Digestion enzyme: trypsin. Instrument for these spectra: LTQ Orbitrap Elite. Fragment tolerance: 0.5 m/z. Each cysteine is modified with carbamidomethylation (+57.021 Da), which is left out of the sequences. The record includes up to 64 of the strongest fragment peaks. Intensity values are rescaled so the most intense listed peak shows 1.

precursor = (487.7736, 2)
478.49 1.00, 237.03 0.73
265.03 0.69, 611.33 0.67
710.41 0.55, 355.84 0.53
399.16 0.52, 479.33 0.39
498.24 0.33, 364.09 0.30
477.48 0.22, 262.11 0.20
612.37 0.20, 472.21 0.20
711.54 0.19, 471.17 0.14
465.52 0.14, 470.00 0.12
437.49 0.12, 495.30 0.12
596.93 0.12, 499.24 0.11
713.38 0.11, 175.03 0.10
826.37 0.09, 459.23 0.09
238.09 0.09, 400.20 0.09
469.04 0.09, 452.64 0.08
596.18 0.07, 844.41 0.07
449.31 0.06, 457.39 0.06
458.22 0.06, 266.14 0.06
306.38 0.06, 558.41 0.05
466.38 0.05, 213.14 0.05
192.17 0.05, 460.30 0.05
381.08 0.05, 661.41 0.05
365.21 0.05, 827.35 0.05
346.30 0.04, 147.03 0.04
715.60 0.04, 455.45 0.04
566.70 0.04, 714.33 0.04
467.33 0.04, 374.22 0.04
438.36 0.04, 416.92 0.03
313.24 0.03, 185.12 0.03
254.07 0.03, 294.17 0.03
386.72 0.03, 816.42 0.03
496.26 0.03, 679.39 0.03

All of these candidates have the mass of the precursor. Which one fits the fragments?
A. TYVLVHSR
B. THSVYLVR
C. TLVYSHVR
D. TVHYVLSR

Best fit: A
Matches among the b and y ions: 13 for A, 4 for B, 6 for C and 5 for D.

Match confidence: near certain
Ion assignments:
478.49: precursor-18^2
237.03: a2
265.03: b2
611.33: y5
710.41: y6
355.84: y6^2
399.16: y3
498.24: y4
364.09: b3
262.11: y2
612.37: y5+i
711.54: y6+i
437.49: y7^2
499.24: y4+i
713.38: b6
175.03: y1
459.23: b4-18
400.20: y3+i
381.08: y3-18
365.21: b3+i
714.33: b6+i